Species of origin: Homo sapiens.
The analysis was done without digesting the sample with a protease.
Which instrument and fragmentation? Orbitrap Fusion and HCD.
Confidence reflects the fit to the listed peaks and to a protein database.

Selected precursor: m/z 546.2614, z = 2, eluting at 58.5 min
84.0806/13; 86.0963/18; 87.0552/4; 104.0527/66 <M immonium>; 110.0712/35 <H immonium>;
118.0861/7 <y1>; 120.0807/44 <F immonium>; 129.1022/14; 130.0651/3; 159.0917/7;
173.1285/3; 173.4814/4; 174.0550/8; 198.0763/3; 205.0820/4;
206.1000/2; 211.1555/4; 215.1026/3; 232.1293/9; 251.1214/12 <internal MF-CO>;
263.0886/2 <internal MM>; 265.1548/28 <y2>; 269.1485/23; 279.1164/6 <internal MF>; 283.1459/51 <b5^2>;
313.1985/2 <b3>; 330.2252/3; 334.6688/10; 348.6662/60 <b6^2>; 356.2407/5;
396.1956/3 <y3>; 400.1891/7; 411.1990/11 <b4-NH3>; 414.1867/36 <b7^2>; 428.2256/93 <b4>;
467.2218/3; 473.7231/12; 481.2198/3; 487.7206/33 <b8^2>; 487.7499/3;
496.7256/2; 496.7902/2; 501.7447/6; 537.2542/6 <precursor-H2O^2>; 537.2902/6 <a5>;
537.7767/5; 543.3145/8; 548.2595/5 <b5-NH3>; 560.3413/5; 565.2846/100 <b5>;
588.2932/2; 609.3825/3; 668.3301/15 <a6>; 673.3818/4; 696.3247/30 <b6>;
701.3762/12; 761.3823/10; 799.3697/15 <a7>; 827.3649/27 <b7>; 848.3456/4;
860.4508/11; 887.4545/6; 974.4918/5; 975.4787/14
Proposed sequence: RVGDHMMFV
Reliability: 99%
Close rivals: none
Modified residues: none
Formula: C47H74N14O12S2
Calculated monoisotopic mass: 1090.5052 Da
Precursor mass error: +2.8 ppm
Taxon: Homo sapiens
Residues the ladder does not order: R1-G3